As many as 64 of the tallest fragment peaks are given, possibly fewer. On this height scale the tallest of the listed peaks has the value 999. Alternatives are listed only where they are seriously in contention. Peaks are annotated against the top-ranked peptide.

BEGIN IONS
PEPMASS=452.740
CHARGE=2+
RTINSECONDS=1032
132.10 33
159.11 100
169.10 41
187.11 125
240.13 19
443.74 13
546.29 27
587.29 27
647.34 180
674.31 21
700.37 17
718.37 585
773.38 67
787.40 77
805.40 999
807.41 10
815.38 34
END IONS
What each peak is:
132.10 → y1
546.29 → y4
647.34 → y5
718.37 → y6
805.40 → y7
187.11 → b2
773.38 → b7
700.37 → y6-H2O
787.40 → y7-H2O
169.10 → b2-H2O
240.13 → b3-H2O
159.11 → a2
443.74 → parent-H2O++
Interpretation: VSATREEL, 99%
Modified residues: none; Formula: C37H65N11O15; Intensity explained: 96%; Backbone bonds with an ion: 5 of 7; From protein: Marginal zone B- and B1-cell-specific protein (MZB1, Q8WU39); Residues: 182-189; Observed mass: 903.465 Da; Order taken from the database: R5-E7

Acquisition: Organisms in this study: Homo sapiens and Trypanosoma cruzi cruzi. The peptides come from proteins digested with trypsin. MS instrument: TripleTOF 6600.